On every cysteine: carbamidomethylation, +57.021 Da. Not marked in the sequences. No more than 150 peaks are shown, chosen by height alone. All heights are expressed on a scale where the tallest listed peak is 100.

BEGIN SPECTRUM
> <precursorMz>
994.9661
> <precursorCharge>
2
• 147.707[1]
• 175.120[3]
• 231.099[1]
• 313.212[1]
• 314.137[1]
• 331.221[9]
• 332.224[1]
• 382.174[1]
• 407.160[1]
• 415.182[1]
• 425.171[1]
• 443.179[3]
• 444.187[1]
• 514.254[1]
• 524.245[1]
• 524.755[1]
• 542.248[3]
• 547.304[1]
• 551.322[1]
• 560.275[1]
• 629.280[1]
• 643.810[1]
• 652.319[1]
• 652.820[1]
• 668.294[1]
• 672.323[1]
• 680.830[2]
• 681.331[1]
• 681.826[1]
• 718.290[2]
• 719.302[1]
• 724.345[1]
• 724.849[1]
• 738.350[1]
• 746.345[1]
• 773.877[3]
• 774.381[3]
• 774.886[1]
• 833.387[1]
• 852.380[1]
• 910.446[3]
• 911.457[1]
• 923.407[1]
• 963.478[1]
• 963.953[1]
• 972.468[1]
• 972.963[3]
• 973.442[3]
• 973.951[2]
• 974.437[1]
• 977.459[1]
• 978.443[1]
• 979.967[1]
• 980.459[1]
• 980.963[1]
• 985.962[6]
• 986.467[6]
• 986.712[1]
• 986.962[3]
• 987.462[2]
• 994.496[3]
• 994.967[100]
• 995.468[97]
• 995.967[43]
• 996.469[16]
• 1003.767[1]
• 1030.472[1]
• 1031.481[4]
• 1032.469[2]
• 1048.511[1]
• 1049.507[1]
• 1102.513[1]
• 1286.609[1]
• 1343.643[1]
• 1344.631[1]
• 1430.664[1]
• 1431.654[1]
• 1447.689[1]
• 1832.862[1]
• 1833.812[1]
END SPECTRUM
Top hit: (-17.03)-QTTEVSGPSAPTSSETDRR
Confidence in the match: 0.99
Matched intensity: 90% | Backbone bonds with an ion: 9 of 18 | Observed mass: 1987.918 Da | Order not shown by the fragments: Q1-T3, P8-S9, P11-D17
Ion assignments:
| m/z | ion |
|---|---|
| 994.97 | precursor(2+) |
| 995.47 | precursor(2+) isotope |
| 995.97 | precursor(2+) 2nd isotope |
| 996.47 | precursor(2+) 3rd isotope |
| 331.22 | y2 |
| 986.47 | precursor-18(2+) isotope |
| 985.96 | precursor-18(2+) |
| 1031.48 | y9-17 |
| 773.88 | y15(2+) |
| 175.12 | y1 |
| 443.18 | b4 |
| 986.96 | precursor-18(2+) 2nd isotope |
| 774.38 | y15(2+) isotope |
| 542.25 | b5 |
| 680.83 | y13(2+) |
| 987.46 | precursor-18(2+) 3rd isotope |
| 629.28 | b6 |
| 425.17 | b4-18 |
| 313.21 | y2-18 |
| 1430.66 | y14-17 |
| 332.22 | y2 isotope |
| 774.89 | y15(2+) 2nd isotope |
| 1286.61 | y12-17 |
| 724.35 | y14(2+) |
| 668.29 | b7-18 |
| 923.41 | b10-18 |
| 1048.51 | y9 |
| 643.81 | y12-17(2+) |
| 652.82 | y12(2+) isotope |
| 514.25 | a5 |
| 746.35 | y6-17 |
| 1102.51 | y10-17 |
| 724.85 | y14(2+) isotope |
| 231.10 | internal-TE |
| 652.32 | y12(2+) |
| 415.18 | a4 |
| 1049.51 | y9 isotope |
| 852.38 | b9-18 |
| 681.33 | y13(2+) isotope |
| 1447.69 | y14 |
| 672.32 | y13-17(2+) |
| 560.28 | y10(2+) |
| 314.14 | b3 |
| 524.76 | y9(2+) |

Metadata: Species of origin: Arabidopsis thaliana. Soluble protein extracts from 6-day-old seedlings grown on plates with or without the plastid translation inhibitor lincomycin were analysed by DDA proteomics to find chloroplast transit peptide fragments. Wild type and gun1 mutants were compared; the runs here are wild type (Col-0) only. Conditions of this sample: strain: Col-0; genotype: wild type; material: seedlings (cotyledons); treatment: none (no lincomycin); time: 6 days after sowing; extract: soluble protein fraction. Protease used: trypsin. For these measurements the instrument was Q Exactive.